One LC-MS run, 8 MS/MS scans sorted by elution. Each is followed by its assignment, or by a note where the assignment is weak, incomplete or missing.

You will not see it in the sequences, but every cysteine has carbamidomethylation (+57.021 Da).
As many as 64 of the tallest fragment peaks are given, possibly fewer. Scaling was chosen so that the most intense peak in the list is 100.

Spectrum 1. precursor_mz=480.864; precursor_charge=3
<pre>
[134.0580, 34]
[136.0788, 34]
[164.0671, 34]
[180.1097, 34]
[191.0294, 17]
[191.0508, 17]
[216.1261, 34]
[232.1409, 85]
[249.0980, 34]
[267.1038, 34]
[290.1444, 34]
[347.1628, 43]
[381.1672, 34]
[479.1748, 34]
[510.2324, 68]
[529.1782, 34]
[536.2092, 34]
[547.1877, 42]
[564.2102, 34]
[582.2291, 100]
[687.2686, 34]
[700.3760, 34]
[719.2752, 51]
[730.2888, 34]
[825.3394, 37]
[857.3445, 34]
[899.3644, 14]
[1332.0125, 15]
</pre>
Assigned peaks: no assignments
Possible sequences: none found

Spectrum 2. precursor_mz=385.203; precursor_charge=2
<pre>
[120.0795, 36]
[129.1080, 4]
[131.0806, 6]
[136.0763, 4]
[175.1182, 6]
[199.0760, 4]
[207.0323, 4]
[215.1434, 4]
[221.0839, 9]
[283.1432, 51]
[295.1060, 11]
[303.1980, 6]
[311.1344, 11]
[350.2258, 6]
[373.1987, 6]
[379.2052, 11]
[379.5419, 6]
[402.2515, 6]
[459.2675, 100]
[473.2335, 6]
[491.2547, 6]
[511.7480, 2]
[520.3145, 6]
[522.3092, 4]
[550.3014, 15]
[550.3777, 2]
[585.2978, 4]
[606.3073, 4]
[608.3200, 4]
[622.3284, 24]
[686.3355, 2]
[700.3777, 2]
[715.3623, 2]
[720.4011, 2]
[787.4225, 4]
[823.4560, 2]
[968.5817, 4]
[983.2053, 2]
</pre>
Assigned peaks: no assignments
Possible sequences: unidentified

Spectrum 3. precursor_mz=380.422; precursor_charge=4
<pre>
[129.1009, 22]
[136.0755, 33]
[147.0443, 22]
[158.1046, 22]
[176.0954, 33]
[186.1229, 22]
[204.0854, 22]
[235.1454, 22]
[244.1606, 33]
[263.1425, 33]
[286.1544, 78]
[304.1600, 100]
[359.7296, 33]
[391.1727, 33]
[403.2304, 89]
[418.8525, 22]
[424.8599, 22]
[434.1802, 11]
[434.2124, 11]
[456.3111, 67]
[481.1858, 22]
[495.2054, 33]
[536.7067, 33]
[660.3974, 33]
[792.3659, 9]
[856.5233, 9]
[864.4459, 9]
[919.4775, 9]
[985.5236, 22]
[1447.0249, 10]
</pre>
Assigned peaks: no assignments
Possible sequences: not identified

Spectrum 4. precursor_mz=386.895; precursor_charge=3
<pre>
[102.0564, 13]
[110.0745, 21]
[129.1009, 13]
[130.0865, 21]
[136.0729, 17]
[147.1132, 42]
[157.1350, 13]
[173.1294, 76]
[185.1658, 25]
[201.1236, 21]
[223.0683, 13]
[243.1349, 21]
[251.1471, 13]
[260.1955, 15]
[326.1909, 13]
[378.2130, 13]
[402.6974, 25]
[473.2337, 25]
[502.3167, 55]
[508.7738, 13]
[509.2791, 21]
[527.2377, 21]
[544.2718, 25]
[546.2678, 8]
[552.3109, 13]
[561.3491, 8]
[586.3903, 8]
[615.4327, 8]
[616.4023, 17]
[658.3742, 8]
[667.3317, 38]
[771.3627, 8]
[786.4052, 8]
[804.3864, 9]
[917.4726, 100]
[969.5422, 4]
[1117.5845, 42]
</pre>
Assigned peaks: 147.1132 -> y1 | 260.1955 -> y2 | 502.3167 -> y4 | 473.2337 -> b4 | 544.2718 -> b5 | 786.4052 -> b7 | 129.1009 -> y1-18 | 130.0865 -> y1-17 | 527.2377 -> b5-17
Possible sequences:
  KTNEAIEILK, probability 0.95
Calculated mass: 1157.6656 Da
Order not shown by the fragments: K1-E4

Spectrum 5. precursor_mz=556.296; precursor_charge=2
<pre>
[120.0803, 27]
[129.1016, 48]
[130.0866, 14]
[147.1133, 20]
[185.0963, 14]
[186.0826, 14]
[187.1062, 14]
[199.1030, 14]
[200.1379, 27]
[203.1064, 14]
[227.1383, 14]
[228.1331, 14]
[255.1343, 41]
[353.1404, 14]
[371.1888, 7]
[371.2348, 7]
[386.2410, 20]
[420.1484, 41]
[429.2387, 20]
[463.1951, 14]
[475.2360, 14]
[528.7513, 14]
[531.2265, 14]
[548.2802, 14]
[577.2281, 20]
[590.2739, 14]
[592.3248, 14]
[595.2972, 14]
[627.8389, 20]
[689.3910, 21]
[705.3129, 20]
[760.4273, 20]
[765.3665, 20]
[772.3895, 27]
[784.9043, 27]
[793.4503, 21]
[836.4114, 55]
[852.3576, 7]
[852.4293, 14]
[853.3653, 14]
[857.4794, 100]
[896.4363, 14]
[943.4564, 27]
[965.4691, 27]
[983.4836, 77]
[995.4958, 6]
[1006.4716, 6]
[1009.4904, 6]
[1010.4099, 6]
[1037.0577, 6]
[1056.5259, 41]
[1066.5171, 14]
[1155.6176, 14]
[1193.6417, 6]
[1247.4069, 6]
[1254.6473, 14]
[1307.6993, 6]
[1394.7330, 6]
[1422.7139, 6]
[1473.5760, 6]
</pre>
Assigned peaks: no assignments
Possible sequences: not identified

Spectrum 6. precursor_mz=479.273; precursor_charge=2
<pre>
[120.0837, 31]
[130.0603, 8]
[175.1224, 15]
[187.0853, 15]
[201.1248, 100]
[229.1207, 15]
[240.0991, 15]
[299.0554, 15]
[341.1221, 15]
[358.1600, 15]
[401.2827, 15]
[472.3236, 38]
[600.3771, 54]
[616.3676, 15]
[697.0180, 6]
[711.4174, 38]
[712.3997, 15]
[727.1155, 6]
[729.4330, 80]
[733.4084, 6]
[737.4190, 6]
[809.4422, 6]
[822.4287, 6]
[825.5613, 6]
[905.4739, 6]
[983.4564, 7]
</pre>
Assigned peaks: 175.1224 -> y1 | 401.2827 -> y3 | 472.3236 -> y4 | 600.3771 -> y5 | 729.4330 -> y6 | 229.1207 -> b2 | 358.1600 -> b3 | 711.4174 -> y6-18 | 712.3997 -> y6-17 | 201.1248 -> a2
Possible sequences:
  DIEQALLR, probability 0.85
Calculated mass: 956.5291 Da
Order not shown by the fragments: D1-I2

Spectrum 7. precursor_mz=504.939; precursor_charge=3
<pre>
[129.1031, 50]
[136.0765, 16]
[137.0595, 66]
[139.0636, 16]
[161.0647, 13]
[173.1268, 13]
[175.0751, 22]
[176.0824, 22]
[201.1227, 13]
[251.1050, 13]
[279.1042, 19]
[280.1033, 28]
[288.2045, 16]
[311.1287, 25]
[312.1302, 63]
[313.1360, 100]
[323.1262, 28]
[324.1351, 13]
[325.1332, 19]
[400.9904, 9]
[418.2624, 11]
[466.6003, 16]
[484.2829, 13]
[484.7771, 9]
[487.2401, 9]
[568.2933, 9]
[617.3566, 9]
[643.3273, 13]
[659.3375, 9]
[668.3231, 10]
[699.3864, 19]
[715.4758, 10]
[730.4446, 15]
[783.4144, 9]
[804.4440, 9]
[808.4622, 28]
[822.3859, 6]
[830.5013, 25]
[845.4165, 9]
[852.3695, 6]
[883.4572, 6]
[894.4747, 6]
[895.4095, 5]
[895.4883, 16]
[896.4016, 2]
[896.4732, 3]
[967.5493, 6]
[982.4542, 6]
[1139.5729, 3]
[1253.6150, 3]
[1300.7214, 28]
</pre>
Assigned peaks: 418.2624 -> y4 | 715.4758 -> y7 | 830.5013 -> y8 | 967.5493 -> y9 | 484.2829 -> y9^2+ | 1300.7214 -> y12 | 699.3864 -> y13^2+ | 982.4542 -> b9 | 1253.6150 -> b12 | 129.1031 -> y1-18 | 201.1227 -> y4-17^2+ | 136.0765 -> immonium Y
Possible sequences:
  DPGYIHDALITGLK, probability 0.95
Calculated mass: 1511.7984 Da
Order not shown by the fragments: G3-I5, A8-L9, T11-G12, L13-K14

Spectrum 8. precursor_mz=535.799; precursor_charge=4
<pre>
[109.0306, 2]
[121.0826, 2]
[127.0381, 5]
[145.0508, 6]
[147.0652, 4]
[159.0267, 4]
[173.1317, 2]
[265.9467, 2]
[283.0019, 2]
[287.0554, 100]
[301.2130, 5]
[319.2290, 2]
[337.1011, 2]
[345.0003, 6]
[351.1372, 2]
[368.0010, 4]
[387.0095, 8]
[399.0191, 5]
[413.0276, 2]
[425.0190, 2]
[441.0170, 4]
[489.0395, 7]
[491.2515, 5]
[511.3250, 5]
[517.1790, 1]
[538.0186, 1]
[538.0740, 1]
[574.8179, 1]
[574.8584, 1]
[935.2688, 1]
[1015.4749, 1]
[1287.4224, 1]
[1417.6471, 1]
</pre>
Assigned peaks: no assignments
Possible sequences: no reliable match

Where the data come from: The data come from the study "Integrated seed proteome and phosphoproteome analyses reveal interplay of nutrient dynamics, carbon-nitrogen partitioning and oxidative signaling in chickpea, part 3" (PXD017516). Source organism: Cicer arietinum. Phosphoproteome study of chickpea seeds across three sequential developmental phases (nutrient synthesis, accumulation and utilization), spanning the photoheterotrophic developing seed to mature and germinating seeds. TiO2-enriched phosphopeptides from each phase were analysed in triplicate. Digest: trypsin. Tandem mass spectra were obtained on TripleTOF 6600.